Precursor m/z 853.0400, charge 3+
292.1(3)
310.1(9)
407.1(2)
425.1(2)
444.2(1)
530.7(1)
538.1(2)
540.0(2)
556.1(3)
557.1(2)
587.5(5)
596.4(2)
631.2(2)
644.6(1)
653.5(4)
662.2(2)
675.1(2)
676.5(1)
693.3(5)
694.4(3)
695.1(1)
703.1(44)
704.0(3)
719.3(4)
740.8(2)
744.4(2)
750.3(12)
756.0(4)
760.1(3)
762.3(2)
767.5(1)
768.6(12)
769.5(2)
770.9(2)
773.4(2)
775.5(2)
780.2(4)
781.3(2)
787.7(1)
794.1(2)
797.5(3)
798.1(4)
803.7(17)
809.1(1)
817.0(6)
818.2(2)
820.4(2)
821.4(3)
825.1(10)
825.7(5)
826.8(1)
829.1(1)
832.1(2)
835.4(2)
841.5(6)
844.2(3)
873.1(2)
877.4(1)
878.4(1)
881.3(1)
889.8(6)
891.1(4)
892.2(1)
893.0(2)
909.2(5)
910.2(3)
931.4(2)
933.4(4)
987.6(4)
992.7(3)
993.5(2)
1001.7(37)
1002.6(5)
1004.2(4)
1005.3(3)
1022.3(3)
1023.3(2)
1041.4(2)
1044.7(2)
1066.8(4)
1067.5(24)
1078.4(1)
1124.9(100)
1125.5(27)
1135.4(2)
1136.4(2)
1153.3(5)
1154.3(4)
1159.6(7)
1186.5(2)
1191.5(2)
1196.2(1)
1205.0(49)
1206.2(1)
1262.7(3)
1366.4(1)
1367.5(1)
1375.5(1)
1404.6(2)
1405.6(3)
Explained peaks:
310.1 y2
407.1 y3-H2O
425.1 y3
538.1 y4-H2O
556.1 y4
693.3 y5
694.4 y5 isotope
703.1 b11++
768.6 b12++
780.2 y6
781.3 y6 isotope
825.1 b13++
909.2 y7
910.2 y7 isotope
1001.7 b16++
1022.3 y8
1023.3 y8 isotope
1124.9 b18++
1153.3 y9
1154.3 y9 isotope
1205.0 b19++
Peptide: [TMT6plex]-GWSTSENSLNVMLESHMDC[Carbamidomethyl]M
Reliability: 99%
Error: +1.0 ppm
Matched intensity: 54%
From protein: Histone chaperone ASF1A (ASF1A, Q9Y294)

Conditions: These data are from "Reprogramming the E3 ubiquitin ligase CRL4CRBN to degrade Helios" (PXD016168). The biological source of the sample is Homo sapiens. The sample: run type: fraction series; strain: Jurkat; material: cells; health: T-cell acute lymphoblastic leukemia cell line; time: 4 hours; tmt channels: vehicle (DMSO) x3, ALV1 1 µM, ALV2 1 µM; fraction: 4. Digest: trypsin. Mass spectrometer Orbitrap Fusion Lumos, fragmentation CID. Fragment m/z values are accurate only to about 0.5.